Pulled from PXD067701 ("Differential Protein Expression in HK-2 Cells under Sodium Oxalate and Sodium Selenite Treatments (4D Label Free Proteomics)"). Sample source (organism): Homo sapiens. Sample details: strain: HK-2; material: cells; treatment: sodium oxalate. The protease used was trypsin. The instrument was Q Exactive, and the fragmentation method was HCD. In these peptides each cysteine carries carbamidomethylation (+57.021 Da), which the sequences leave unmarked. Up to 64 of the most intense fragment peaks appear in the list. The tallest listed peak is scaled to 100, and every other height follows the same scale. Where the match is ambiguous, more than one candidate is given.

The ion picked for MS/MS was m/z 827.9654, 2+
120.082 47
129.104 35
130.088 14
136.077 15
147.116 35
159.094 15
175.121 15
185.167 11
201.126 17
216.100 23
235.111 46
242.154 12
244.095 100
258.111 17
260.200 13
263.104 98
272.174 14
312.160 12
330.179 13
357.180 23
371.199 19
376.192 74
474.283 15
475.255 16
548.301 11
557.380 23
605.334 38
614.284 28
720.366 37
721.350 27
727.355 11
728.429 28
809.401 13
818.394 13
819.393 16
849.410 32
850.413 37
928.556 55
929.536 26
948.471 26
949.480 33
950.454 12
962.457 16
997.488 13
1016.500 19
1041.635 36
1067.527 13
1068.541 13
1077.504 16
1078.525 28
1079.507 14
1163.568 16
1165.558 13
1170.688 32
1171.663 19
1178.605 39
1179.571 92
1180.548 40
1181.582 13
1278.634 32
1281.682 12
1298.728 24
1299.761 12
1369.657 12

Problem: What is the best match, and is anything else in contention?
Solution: DQIQEIVTGNPTVIK (confident)

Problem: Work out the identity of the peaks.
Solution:
  129.104 y1-H2O
  130.088 y1-NH3
  147.116 y1
  216.100 a2
  244.095 b2
  260.200 y2
  357.180 b3
  557.380 y5
  614.284 b5
  727.355 b6
  728.429 y7
  809.401 b7-NH3
  928.556 y9
  1041.635 y10
  1170.688 y11
  1278.634 b12-H2O
  1298.728 y12

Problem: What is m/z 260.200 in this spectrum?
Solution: Peak m/z 260.200 -> y2: the last 2 residues (IK), charge 1+.

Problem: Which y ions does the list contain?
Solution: y1, y2, y5, y7, y9, y10, y11 and y12.